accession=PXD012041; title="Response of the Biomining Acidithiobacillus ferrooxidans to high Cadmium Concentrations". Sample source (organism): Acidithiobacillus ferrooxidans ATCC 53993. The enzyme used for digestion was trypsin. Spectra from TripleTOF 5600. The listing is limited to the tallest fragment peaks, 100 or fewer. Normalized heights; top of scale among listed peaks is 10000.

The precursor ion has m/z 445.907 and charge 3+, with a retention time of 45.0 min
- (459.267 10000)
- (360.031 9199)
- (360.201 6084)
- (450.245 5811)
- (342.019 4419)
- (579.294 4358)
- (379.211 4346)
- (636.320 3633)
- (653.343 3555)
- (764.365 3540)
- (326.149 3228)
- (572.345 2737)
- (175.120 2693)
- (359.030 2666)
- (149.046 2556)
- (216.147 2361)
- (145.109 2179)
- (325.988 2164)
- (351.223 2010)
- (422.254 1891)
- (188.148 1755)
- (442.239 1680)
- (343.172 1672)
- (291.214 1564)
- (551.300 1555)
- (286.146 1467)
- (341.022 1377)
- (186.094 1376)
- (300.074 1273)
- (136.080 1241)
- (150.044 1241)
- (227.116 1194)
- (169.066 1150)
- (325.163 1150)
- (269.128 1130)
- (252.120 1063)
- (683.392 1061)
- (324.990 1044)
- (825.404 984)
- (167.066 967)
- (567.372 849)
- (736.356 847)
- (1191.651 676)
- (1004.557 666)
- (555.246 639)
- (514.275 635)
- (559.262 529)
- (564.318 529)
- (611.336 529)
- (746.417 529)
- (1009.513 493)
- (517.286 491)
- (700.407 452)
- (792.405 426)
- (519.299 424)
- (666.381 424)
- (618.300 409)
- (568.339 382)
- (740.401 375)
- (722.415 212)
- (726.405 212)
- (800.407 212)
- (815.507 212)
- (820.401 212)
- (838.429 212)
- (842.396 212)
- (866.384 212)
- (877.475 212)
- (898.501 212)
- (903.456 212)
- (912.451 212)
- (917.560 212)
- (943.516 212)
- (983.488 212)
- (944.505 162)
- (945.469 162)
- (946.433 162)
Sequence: (+144.10)-AYAEGQIVGQR
Probability: 99%
Modifications: an iTRAQ 4-plex tag on the N-terminus
Chemical formula: C55[13C]3H94N17[15N]O18
Intensity explained: 50%
Bonds covered: 9 of 10
Precursor neutral mass: 1334.699 Da
Order taken from the database: G9-Q10
Fragment matches: 145.11 tag ion, 175.12 y1, 188.15 a1, 216.15 b1, 286.15 y2-NH3, 343.17 y3-NH3, 360.20 y3, 379.21 b2, 422.25 a3, 442.24 y4-NH3, 450.25 b3, 459.27 y4, 551.30 a4, 572.35 y5, 579.29 b4, 618.30 b5-H2O, 636.32 b5, 683.39 y6-NH3, 700.41 y6, 740.40 y7-NH3, 764.37 b6